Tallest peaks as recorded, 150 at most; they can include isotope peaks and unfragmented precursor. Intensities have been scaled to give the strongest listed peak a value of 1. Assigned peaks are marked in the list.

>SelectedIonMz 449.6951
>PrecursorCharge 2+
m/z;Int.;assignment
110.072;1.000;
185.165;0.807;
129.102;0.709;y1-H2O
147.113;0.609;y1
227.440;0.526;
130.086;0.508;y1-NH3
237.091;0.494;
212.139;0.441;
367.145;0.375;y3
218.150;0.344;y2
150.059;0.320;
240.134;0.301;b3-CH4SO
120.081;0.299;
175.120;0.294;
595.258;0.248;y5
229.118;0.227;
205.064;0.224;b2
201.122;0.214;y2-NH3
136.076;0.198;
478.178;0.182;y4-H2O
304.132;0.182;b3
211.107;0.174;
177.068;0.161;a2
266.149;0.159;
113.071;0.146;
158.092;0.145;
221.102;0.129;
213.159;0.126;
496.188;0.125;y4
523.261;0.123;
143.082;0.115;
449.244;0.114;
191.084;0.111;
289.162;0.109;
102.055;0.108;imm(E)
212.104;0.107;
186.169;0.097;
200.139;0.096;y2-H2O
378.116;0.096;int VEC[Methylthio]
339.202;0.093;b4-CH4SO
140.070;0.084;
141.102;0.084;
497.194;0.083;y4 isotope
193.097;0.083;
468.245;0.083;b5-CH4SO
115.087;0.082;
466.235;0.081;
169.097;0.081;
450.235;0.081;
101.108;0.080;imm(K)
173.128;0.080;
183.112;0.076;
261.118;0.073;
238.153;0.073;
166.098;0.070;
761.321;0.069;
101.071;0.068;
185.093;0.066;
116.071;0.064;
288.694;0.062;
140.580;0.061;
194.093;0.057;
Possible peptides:
1) M[Oxidation]GVVEC[Methylthio]AK (99%)
Modified residues: oxidation on M1 and methylthio (MMTS) blocking on C6 | Monoisotopic mass: 897.3758 Da | Precursor mass error: -0.2 ppm | Share of listed intensity explained: 39% | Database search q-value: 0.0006 | Organism: Homo sapiens

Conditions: Sample species: Homo sapiens. Conditions of this sample: strain: HEK293T; material: whole-cell lysate; extract: none (whole-cell digest); pool: Control-PEROXO and HA-PEROXO cells combined, high pH fractionated. Proteolysis was carried out with trypsin. Instrument: Q Exactive HF-X.